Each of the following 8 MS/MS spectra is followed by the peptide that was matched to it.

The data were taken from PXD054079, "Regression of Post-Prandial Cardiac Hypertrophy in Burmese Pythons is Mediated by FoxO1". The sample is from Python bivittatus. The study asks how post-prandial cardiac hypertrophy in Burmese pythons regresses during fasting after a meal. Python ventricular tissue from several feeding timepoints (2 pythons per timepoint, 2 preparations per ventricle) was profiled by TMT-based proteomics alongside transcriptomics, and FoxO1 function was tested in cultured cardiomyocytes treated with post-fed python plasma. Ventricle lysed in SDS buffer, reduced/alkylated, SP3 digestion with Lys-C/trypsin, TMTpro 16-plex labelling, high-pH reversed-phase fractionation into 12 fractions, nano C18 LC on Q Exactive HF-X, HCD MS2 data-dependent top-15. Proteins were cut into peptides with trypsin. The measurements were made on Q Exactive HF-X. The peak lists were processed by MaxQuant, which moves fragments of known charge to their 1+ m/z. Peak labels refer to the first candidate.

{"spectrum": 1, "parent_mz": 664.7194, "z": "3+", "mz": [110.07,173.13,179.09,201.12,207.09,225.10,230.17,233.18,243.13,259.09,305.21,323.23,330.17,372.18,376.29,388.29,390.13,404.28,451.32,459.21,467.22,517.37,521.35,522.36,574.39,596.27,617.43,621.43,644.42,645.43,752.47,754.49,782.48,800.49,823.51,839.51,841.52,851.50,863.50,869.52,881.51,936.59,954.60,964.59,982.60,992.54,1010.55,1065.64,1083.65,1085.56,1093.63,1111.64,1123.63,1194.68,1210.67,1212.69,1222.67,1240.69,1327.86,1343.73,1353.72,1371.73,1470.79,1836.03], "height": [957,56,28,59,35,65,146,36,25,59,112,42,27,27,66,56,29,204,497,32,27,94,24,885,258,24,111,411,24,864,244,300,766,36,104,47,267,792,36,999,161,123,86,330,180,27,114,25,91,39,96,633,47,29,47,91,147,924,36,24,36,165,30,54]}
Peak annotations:
  451.32 y1 +K[TMTpro]
  522.36 y2 +A
  621.43 y3 +V
  752.47 y4 +M
  881.51 y5 +E
  1010.55 y6 +E
  1123.63 y7 +L
  1210.67 y8 +S
  404.28 b1 +[TMTpro]-V
  517.37 b2 +I
  574.39 b3 +G
  645.43 b4 +A
  782.48 b5 +H
  869.52 b6 +S
  982.60 b7 +L
  1111.64 b8 +E
  1240.69 b9 +E
  1371.73 b10 +M
  1470.79 b11 +V
  863.50 y5-H2O
  992.54 y6-H2O
  851.50 b6-H2O
  964.59 b7-H2O
  1093.63 b8-H2O
  1222.67 b9-H2O
  1353.72 b10-H2O
  376.29 a1
  617.43 a4
  754.49 a5
  841.52 a6
  954.60 a7
  1083.65 a8
  1212.69 a9
  1343.73 a10
  173.13 int SL-CO
  201.12 int SL
  207.09 int HS-H2O
  225.10 int HS
  243.13 int LE
  259.09 int EE
  330.17 int SLE
  372.18 int LEE
  390.13 int EEM
  459.21 int SLEE
  467.22 int HSLE
  110.07 imm H
  305.21 intact tag
ID: [TMTpro]-VIGAHSLEEMVAK[TMTpro]
How sure: 0.99
Next best: none found
Chemical formula: C76[13C]14H152N18[15N]4O25S
Precursor error: -0.4 ppm
Matched intensity: 93%

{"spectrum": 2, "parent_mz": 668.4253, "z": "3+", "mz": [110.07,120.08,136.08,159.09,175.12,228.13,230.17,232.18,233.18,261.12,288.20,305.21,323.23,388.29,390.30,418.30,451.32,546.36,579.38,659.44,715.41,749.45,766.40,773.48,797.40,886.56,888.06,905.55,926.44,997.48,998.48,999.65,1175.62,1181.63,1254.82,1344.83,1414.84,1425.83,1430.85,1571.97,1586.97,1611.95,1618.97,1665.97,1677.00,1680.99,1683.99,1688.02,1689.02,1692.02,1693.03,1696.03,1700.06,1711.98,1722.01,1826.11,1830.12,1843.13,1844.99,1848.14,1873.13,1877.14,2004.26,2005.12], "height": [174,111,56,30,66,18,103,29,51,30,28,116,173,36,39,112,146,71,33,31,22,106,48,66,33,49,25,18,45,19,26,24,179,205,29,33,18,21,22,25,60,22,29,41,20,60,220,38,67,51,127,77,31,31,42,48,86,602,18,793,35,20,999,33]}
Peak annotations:
  451.32 y1 +K[TMTpro]
  749.45 y4 +PNS
  905.55 y5 +R
  1344.83 y9
  418.30 b1 +[TMTpro]-L
  546.36 b2 +Q
  659.44 b3 +I
  773.48 b4 +N
  886.56 b5 +L
  999.65 b6 +L
  1254.82 b8 +VR
  390.30 a1
  305.21 intact tag
ID: [TMTpro]-LQINLLVRPNSK[TMTpro]
How sure: 0.90
Next best: none found
Chemical formula: C78[13C]14H161N21[15N]4O23
Precursor error: -0.4 ppm
Matched intensity: 14%

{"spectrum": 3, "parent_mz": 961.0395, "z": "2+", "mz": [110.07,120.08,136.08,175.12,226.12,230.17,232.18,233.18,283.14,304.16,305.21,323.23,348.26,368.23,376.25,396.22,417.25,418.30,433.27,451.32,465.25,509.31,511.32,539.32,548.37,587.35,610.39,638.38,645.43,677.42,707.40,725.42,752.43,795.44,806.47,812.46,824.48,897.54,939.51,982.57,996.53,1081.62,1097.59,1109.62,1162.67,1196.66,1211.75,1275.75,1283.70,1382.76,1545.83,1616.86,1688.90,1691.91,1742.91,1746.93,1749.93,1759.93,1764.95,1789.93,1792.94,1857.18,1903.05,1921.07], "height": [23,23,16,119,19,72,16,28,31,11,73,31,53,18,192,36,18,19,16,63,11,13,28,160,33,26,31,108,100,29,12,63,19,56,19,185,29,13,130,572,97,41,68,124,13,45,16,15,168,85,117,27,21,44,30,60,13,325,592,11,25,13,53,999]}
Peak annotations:
  175.12 y1 +R
  304.16 y2 +E
  417.25 y3 +L
  587.35 y5 +GI
  812.46 y7 +PQ
  982.57 y9 +GI
  1097.59 y10 +D
  1196.66 y11 +V
  1283.70 y12 +S
  1382.76 y13 +V
  1545.83 y14 +Y
  376.25 b1 +[TMTpro]-A
  539.32 b2 +Y
  638.38 b3 +V
  725.42 b4 +S
  824.48 b5 +V
  939.51 b6 +D
  996.53 b7 +G
  1109.62 b8 +I
  795.44 y7-NH3
  707.40 b4-H2O
  806.47 b5-H2O
  348.26 a1
  511.32 a2
  610.39 a3
  1081.62 a8
  1921.07 precursor
  226.12 int PQ
  283.14 int PQG
  396.22 int GIPQ
  509.31 int PQGIL
  136.08 imm Y
  305.21 intact tag
ID: [TMTpro]-AYVSVDGIPQGILER
How sure: 0.99
Next best: none found
Chemical formula: C80[13C]7H142N20[15N]2O26
Precursor error: +0.2 ppm
Matched intensity: 68%

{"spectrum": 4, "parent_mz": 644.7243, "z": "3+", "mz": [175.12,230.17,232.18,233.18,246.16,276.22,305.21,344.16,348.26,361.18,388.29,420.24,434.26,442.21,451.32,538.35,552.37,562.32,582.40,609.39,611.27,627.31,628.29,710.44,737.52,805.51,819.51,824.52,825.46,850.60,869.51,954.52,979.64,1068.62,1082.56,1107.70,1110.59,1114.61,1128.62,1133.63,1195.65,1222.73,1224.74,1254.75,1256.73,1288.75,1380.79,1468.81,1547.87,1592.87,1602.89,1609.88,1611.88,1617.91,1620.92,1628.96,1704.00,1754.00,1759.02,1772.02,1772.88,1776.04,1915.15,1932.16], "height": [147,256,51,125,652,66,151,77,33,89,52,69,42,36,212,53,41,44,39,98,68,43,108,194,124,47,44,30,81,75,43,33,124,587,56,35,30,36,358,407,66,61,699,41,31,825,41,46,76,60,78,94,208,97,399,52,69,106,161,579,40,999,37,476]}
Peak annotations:
  451.32 y1 +K[TMTpro]
  552.37 y2 +T
  609.39 y3 +G
  710.44 y4 +T
  825.46 y5 +D
  1082.56 y7 +EQ
  1195.65 y8 +I
  737.52 b1 +[TMTpro]-K[TMTpro]
  850.60 b2 +I
  979.64 b3 +E
  1107.70 b4 +Q
  1222.73 b5 +D
  1380.79 b7 +TG
  1932.16 precursor
  305.21 intact tag
ID: [TMTpro]-K[TMTpro]IEQDTGTK[TMTpro]
How sure: 0.90
Next best: none found
Chemical formula: C66[13C]21H149N15[15N]6O26
Precursor error: +0.1 ppm
Matched intensity: 18%

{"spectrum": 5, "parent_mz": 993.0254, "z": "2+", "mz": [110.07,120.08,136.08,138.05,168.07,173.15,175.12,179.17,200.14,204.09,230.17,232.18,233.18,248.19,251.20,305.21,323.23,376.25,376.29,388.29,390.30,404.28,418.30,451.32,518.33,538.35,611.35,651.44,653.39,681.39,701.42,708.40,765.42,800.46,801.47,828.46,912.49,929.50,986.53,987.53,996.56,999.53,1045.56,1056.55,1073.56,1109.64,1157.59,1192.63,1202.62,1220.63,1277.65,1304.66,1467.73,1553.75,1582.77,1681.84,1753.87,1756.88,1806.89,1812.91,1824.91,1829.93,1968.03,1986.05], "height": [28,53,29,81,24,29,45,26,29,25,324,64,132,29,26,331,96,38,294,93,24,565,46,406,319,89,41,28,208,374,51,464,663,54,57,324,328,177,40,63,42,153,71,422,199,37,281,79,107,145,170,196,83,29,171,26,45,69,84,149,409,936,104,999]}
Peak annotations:
  451.32 y1 +K[TMTpro]
  611.35 y2 +C[Carbamidomethyl]
  708.40 y3 +P
  765.42 y4 +G
  912.49 y5 +F
  999.53 y6 +S
  1056.55 y7 +G
  1157.59 y8 +T
  1304.66 y9 +F
  1467.73 y10 +Y
  404.28 b1 +[TMTpro]-V
  518.33 b2 +N
  681.39 b3 +Y
  828.46 b4 +F
  929.50 b5 +T
  986.53 b6 +G
  1073.56 b7 +S
  1220.63 b8 +F
  1277.65 b9 +G
  1202.62 b8-H2O
  376.29 a1
  653.39 a3
  800.46 a4
  1045.56 a7
  1192.63 a8
  120.08 imm F
  136.08 imm Y
  305.21 intact tag
ID: [TMTpro]-VNYFTGSFGPC[Carbamidomethyl]K[TMTpro]
How sure: 0.99
Next best: none found
Chemical formula: C79[13C]14H139N17[15N]4O24S
Precursor error: -0.6 ppm
Matched intensity: 59%

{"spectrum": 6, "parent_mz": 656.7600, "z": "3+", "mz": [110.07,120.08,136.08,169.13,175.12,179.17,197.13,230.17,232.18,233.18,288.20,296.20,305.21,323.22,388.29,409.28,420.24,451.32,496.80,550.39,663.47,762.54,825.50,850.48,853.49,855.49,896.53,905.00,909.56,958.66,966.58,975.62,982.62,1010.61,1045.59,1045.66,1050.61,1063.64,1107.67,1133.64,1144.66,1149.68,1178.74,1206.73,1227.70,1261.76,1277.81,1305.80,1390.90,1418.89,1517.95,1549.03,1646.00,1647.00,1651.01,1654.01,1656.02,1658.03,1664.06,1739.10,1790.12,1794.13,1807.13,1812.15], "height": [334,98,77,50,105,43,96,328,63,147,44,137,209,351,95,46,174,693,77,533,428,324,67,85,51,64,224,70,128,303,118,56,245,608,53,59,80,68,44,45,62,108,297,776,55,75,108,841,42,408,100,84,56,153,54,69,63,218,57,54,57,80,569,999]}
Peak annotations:
  451.32 y1 +K[TMTpro]
  550.39 y2 +V
  663.47 y3 +I
  762.54 y4 +V
  958.66 y6 +PV
  1549.03 y9 +K[TMTpro]GT
  420.24 b1 +[TMTpro]-D
  909.56 b3 +K[TMTpro]G
  1010.61 b4 +T
  1107.67 b5 +P
  1206.73 b6 +V
  1305.80 b7 +V
  1418.89 b8 +I
  1517.95 b9 +V
  496.80 b4-H2O^2
  982.62 a4
  1178.74 a6
  1277.81 a7
  1390.90 a8
  169.13 int PV-CO
  197.13 int PV
  296.20 int PVV
  409.28 int PVVI
  305.21 intact tag
ID: [TMTpro]-DK[TMTpro]GTPVVIVK[TMTpro]
How sure: 0.99
Next best: none found
Chemical formula: C72[13C]21H161N15[15N]6O23
Precursor error: -1.0 ppm
Matched intensity: 55%

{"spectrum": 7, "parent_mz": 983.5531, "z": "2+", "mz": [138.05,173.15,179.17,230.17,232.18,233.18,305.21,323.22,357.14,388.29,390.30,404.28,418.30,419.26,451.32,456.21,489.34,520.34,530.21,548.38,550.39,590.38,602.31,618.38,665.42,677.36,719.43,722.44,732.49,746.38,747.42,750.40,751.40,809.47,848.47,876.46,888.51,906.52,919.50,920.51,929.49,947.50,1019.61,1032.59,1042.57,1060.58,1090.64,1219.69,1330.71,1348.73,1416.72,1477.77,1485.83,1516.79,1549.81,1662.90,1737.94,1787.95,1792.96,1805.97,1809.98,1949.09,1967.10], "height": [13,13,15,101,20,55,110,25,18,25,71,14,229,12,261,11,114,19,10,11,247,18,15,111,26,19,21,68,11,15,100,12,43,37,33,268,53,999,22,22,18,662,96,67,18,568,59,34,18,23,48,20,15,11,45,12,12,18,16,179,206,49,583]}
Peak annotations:
  451.32 y1 +K[TMTpro]
  550.39 y2 +V
  665.42 y3 +D
  722.44 y4 +G
  809.47 y5 +S
  906.52 y6 +P
  1019.61 y7 +I
  1090.64 y8 +A
  1219.69 y9 +E
  1348.73 y10 +E
  1477.77 y11 +E
  418.30 b1 +[TMTpro]-L
  489.34 b2 +A
  618.38 b3 +E
  747.42 b4 +E
  876.46 b5 +E
  947.50 b6 +A
  1060.58 b7 +I
  1416.72 b11
  888.51 y6-H2O
  1330.71 y10-H2O
  929.49 b6-H2O
  1042.57 b7-H2O
  390.30 a1
  590.38 a3
  719.43 a4
  848.47 a5
  919.50 a6
  1032.59 a7
  357.14 int PSGD
  456.21 int PSGDV
  305.21 intact tag
  920.51 a6 M+1
ID: [TMTpro]-LAEEEAIPSGDVK[TMTpro]
How sure: 0.99
Next best: none found
Chemical formula: C74[13C]14H146N16[15N]4O29
Precursor error: +0.0 ppm
Matched intensity: 74%

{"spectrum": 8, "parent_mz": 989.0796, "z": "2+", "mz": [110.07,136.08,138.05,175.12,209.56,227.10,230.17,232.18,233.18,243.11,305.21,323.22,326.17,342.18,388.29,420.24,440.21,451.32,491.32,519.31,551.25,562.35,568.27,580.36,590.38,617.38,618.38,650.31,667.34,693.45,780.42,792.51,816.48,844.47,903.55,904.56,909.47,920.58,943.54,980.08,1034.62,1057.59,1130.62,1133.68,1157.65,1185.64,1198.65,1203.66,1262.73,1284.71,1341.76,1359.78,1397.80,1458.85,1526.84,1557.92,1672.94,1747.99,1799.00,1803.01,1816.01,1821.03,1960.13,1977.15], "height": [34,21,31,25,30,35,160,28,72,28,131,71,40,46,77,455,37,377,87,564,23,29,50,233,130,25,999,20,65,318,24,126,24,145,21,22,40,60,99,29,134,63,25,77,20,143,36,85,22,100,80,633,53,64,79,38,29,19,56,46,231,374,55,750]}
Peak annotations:
  451.32 y1 +K[TMTpro]
  580.36 y2 +E
  693.45 y3 +L
  792.51 y4 +V
  920.58 y5 +Q
  1034.62 y6 +N
  1133.68 y7 +V
  1262.73 y8 +E
  1359.78 y9 +P
  1458.85 y10 +V
  1557.92 y11 +V
  420.24 b1 +[TMTpro]-D
  519.31 b2 +V
  618.38 b3 +V
  844.47 b5 +PE
  943.54 b6 +V
  1057.59 b7 +N
  1185.64 b8 +Q
  1284.71 b9 +V
  1397.80 b10 +L
  1526.84 b11 +E
  562.35 y2-H2O
  903.55 y5-NH3
  1341.76 y9-H2O
  491.32 a2
  590.38 a3
  816.48 a5
  1157.65 a8
  980.08 precursor-H2O^2
  1977.15 precursor
  227.10 int PE
  243.11 int NQ
  326.17 int VPE
  342.18 int VNQ
  440.21 int PEVN
  568.27 int PEVNQ
  667.34 int PEVNQV
  305.21 intact tag
  904.56 y5-NH3 M+1
ID: [TMTpro]-DVVPEVNQVLEK[TMTpro]
How sure: 0.99
Next best: none found
Chemical formula: C76[13C]14H151N17[15N]4O27
Precursor error: +0.4 ppm
Matched intensity: 80%